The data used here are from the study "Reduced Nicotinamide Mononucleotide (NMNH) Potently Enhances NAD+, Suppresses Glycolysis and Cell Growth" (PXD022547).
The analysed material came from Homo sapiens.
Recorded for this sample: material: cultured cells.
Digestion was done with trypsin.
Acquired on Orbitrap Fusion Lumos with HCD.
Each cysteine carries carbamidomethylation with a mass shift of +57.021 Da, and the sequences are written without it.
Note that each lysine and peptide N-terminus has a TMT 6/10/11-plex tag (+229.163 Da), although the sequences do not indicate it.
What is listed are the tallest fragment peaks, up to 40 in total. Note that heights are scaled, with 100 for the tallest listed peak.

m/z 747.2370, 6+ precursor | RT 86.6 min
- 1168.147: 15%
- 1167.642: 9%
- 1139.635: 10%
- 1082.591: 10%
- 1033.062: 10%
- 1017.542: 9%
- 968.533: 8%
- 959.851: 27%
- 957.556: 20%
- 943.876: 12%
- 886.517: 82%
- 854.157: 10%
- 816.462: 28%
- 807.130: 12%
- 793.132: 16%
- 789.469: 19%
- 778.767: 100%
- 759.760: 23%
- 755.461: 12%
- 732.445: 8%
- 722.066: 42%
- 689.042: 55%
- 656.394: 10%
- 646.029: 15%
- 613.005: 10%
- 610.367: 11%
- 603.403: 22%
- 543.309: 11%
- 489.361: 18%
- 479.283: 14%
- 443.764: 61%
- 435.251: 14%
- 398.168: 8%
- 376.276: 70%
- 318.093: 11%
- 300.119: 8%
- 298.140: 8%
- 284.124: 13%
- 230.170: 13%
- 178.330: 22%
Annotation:
- 376.276: y(1)
- 489.361: y(2)
- 603.403: y(3)
- 732.445: y(4)
- 789.469: y(5)
- 443.764: y(6)++
- 957.556: y(7)
- 479.283: y(7)++
- 543.309: b(3)
- 656.394: b(4)
- 755.461: b(5)
- 1017.542: b(7)
- 613.005: b(12)+++
- 968.533: b(13)++
- 646.029: b(13)+++
- 1033.062: b(14)++
- 689.042: b(14)+++
- 1082.591: b(15)++
- 722.066: b(15)+++
- 759.760: b(16)+++
- 1167.642: b(17)++
- 778.767: b(17)+++
- 816.462: b(18)+++
- 854.157: b(19)+++
- 959.851: b(22)+++
- 435.251: y(6)-NH3++
- 284.124: int PGE
- 318.093: int SDD
- 398.168: int PGEN
- 230.170: whole tag
- 1168.147: b(17)++ isotope
Leading candidate: GQQLVMMPNKHNVEVLGILSDDVETDTVAPGENLK [99%]
Modified residues: only the fixed ones | Precursor error: -0.5 ppm | Backbone bonds with an ion: 20 of 34 | Source protein: Eukaryotic peptide chain release factor GTP-binding subunit ERF3A (GSPT1, P15170) | Residues: 329-363 | Taxon: Homo sapiens | Order taken from the database: G1-Q3, P8-N12, S20-D22, V23-V28